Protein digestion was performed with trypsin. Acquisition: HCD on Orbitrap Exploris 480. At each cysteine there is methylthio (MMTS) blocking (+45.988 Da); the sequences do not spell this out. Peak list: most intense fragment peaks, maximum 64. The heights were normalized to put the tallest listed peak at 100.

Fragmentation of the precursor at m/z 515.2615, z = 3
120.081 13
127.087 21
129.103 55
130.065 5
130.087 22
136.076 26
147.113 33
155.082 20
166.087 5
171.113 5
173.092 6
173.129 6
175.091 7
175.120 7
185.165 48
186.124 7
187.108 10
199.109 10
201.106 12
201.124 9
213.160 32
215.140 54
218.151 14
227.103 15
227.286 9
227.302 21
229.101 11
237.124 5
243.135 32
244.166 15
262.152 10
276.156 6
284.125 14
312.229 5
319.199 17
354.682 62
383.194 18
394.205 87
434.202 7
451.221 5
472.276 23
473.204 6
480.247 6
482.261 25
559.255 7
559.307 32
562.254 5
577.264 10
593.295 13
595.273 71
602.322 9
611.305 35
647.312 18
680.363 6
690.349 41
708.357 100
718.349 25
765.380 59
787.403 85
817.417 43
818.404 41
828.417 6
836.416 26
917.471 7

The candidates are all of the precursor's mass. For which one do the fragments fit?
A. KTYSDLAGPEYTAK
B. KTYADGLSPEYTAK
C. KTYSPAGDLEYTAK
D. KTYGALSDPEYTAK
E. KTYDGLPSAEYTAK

A; KTYSDLAGPEYTAK.

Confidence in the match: firm, 99%
Peaks accounted for:
y1: 147.113
y2: 218.151
y3: 319.199
y4: 482.261
y5: 611.305
y7: 765.380
y7²⁺: 383.194
b4: 480.247
b5: 595.273
b6: 708.357
b6²⁺: 354.682
b8: 836.416
y1-H2O: 129.103
y1-NH3: 130.087
y2-NH3: 201.124
y5-H2O: 593.295
b5-H2O: 577.264
b6-H2O: 690.349
b8-H2O: 818.404
a6: 680.363
internal GP-CO: 127.087
internal GP: 155.082
internal TA: 173.092
internal PE-CO: 199.109
internal PE: 227.103
internal GPE: 284.125
internal PEYTA: 562.254
imm. Y: 136.076